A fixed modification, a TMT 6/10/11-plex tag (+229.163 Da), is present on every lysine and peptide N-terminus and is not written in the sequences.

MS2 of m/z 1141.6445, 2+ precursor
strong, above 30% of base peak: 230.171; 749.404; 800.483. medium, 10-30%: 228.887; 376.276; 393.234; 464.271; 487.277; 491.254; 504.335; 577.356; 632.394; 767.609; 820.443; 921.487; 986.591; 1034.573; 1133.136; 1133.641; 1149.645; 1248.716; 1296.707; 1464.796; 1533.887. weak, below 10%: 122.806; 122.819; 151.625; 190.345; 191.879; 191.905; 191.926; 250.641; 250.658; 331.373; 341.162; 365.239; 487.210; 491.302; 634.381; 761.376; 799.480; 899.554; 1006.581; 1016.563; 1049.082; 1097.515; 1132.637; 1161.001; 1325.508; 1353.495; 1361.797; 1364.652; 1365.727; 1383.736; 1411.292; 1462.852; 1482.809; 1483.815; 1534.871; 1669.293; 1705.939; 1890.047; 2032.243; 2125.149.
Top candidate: YAIGDATLVYSVPAQQK, probability 0.99
Modified residues: only the fixed ones
Mass error: +0.9 ppm
Explained intensity: 73%
Bonds covered: 15 of 16
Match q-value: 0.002
Precursor neutral mass: 2281.274 Da
Specificity: one end was not made by the enzyme
Residues whose order the peaks leave open: P13-A14
What each peak is: 800.483 is y(5) | 749.404 is b(5) | 230.171 is tag ion | 1149.645 is y(8) | 1133.641 is b(9) | 1034.573 is b(8) | 464.271 is b(2) | 577.356 is b(3) | 986.591 is y(7) | 921.487 is b(7) | 1464.796 is b(12)-H2O | 376.276 is y(1) | 393.234 is b(1) | 1133.136 is precursor-NH3++ | 1248.716 is y(9) | 504.335 is y(2) | 820.443 is b(6) | 1533.887 is y(12) | 1296.707 is b(10) | 632.394 is y(3) | 1383.736 is b(11) | 1132.637 is precursor-H2O++ | 1365.727 is b(11)-H2O | 1016.563 is b(8)-H2O | 1705.939 is y(14) | 899.554 is y(6) | 1483.815 is b(12) 13C | 634.381 is b(4) | 1006.581 is a(8) | 1361.797 is y(10) | 365.239 is a(1) | 1482.809 is b(12) | 1462.852 is y(11) | 1890.047 is y(16)

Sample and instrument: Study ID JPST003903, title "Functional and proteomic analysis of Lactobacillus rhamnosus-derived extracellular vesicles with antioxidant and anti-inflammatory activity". Organism(s): Lacticaseibacillus rhamnosus. Sample details: strain: BS-Pro-8 (KCTC 15876BP); material: bacterial vesicles (extracellular vesicles and cell-derived vesicles, pooled); method: TMT 6-plex, nano-LC C18, Orbitrap Exploris 480; tmt channels: extracellular vesicles and cell-derived vesicles. Enzyme: trypsin. Ions fragmented via HCD.